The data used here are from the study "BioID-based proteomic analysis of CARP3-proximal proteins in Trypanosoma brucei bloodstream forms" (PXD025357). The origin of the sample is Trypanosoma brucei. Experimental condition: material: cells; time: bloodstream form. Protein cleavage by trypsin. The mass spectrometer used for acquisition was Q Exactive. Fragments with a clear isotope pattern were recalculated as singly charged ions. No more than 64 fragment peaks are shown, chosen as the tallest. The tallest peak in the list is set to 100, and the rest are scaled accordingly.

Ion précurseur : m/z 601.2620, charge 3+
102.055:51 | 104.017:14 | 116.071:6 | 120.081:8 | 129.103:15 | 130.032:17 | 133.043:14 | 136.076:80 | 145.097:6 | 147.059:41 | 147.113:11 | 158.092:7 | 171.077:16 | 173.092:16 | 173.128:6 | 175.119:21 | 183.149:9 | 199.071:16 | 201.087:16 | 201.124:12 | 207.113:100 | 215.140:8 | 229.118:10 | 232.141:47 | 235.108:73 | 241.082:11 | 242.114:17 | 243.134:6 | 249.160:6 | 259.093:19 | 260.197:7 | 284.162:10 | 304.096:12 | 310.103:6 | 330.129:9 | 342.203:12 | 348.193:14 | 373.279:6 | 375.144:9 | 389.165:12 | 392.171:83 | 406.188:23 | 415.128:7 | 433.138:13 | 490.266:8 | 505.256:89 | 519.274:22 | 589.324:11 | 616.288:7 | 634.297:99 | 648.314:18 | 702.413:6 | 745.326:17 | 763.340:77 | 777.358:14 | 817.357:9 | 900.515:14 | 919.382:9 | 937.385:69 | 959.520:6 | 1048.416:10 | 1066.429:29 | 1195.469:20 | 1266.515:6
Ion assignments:
y_1 +R	175.119
y_2 +G	232.141
y_3 +C[Carbamidomethyl]	392.171
y_4 +L	505.256
y_5 +E	634.297
y_6 +E	763.340
y_7 +C[Propionamide]	937.385
y_8 +E	1066.429
y_9 +E	1195.469
y_10 +A	1266.515
b_2 +AY	235.108
b_3 +I	348.193
y_1-NH3	158.092
y_3-NH3	375.144
y_5-H2O	616.288
y_6-H2O	745.326
y_7-H2O	919.382
y_8-H2O	1048.416
a_2	207.113
int(TA-CO)	145.097
int(TA)	173.092
int(IS-CO)	173.128
int(AE)	201.087
int(IS)	201.124
int(EL-CO)	215.140
int(EE-H2O)	241.082
int(EL)	243.134
int(EE)	259.093
int(EC[Propionamide])	304.096
int(AEE)	330.129
int(STAE)	389.165
int(EEC[Propionamide]-H2O)	415.128
int(EEC[Propionamide])	433.138
immonium E	102.055
immonium C(cam)	133.043
immonium Y	136.076
Possible identities: {"AYISTAEEC[Propionamide]EELC[Carbamidomethyl]GR": "90%"}
Molecular formula: C73H116N20O29S2 | Explained intensity: 75% | Bonds covered: 12 of 14 | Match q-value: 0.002 | Protein match: Acetyl-CoA carboxylase, putative (Tb08.10K10.720, Q57YR7) | Position in protein: 196-210 | Precursor neutral mass: 1800.764 Da